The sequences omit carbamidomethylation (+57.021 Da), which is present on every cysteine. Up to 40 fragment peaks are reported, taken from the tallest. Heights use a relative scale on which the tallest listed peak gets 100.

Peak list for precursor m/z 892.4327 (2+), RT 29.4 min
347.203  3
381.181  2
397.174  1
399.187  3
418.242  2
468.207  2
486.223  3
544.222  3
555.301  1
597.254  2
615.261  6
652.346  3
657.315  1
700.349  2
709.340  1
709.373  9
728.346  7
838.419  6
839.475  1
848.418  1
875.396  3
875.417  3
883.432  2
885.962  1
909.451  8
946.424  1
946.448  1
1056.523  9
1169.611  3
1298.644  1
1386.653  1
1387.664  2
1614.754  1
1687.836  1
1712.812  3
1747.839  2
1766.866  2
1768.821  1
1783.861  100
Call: APTESELFAEGPHAATR (99%)
Modifications: none | Explained intensity: 89% | Cleavages seen: 12 of 16 | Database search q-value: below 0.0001 | From protein: TonB-dependent receptor (CCNA_00214, A0A0H3C421) | Residues: 460-476 | Species: Caulobacter vibrioides | Neutral mass: 1782.851 Da
Explained peaks: 347.203 y3, 418.242 y4, 555.301 y5, 652.346 y6, 709.373 y7, 838.419 y8, 909.451 y9, 1056.523 y10, 1169.611 y11, 1298.644 y12, 1712.812 y16, 399.187 b4, 486.223 b5, 615.261 b6, 728.346 b7, 875.417 b8, 946.448 b9, 381.181 b4-H2O, 468.207 b5-H2O, 597.254 b6-H2O, 700.349 a7, 883.432 p-H2O++, 1783.861 p, 544.222 internal PTESE

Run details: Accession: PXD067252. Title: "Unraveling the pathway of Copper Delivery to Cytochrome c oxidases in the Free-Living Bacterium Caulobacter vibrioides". In terms of species, the sample is from Caulobacter vibrioides NA1000. For digestion, trypsin was used. The instrument in this experiment was timsTOF Pro.